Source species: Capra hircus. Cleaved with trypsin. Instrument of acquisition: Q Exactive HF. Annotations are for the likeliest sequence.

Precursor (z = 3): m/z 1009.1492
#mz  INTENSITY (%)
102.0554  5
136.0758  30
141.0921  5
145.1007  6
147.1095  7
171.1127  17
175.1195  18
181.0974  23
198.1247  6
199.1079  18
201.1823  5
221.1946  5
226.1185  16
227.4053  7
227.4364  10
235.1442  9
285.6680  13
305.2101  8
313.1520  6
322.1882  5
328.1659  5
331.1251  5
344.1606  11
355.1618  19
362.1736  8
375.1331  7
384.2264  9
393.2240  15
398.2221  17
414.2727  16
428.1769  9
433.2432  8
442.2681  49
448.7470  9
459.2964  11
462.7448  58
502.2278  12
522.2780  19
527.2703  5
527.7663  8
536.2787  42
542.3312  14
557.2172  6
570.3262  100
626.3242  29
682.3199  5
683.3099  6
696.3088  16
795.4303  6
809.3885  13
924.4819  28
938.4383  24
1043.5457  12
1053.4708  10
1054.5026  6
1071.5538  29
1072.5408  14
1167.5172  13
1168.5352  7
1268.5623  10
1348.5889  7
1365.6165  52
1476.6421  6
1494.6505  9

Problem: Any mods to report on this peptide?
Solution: Yep: an iTRAQ 8-plex tag on the N-terminus, carbamidomethylation on C18 and methylation on E19.

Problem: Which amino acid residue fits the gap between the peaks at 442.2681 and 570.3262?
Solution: Gap: 128.0581 | Match: glutamine (Q) | Residue mass: 128.0586

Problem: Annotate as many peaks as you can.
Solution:
570.3262,b2
462.7448,b5^2
1365.6165,y11
442.2681,b1
536.2787,y4
136.0758,imm Y
626.3242,b8-H2O^2
1071.5538,b6
924.4819,b5
938.4383,y7
181.0974,int PT-H2O
355.1618,int PQE
199.1079,int PT
175.1195,y1
171.1127,int PT-CO
398.2221,b4^2
696.3088,y5
414.2727,a1
226.1185,int QP
393.2240,y3
542.3312,a2
285.6680,b2^2
809.3885,y6
1167.5172,y9
502.2278,int PQEF
1268.5623,y10
1053.4708,y8
428.1769,int PTND
1494.6505,y12
305.2101,tag ion
527.7663,b6-NH3^2
375.1331,int C[Carbamidomethyl]E[Methyl]A
1348.5889,y11-NH3
795.4303,b4
557.2172,int PTNDE
683.3099,y11^2
198.1247,int QP-CO
313.1520,int PTN
1476.6421,y12-H2O
527.2703,b6-H2O^2
102.0554,imm E
322.1882,y2
331.1251,int TND

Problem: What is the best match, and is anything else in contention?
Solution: [iTRAQ8plex]-HQPQEFPTYVEPTNDEIC[Carbamidomethyl]E[Methyl]AFR, probability 85%

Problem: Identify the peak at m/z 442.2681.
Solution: That's b1 at m/z 442.2681, in other words the first residue (H), charge 1+.

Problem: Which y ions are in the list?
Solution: y1, y2, y3, y4, y5, y6, y7, y8, y9, y10, y11 and y12.

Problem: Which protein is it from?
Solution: Vitamin D-binding protein (GC, Q3MHN5, Bos taurus), residues 128 to 149 (not unique: other genes encoding it, 1).

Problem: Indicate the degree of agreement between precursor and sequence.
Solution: Referenced to the computed m/z of 1009.1483, the error is +0.9 ppm.